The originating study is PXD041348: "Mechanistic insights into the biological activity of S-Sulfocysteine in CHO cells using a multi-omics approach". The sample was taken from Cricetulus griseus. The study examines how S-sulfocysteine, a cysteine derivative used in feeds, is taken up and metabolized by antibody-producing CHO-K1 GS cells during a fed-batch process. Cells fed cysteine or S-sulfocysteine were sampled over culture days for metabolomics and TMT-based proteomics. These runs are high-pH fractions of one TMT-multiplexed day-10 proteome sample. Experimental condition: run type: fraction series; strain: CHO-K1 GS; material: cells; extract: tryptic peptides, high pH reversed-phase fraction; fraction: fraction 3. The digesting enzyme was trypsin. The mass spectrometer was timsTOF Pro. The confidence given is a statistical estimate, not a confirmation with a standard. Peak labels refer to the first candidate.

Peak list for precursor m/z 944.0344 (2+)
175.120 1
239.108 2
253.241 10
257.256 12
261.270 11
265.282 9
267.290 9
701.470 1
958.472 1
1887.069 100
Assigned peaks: 175.120 (y1), 958.472 (y8), 1887.069 (precursor)
Leading candidate: (+304.21)-LLGILDVENIPC(+57.02)AR 0.60
Measured neutral mass: 1886.054 Da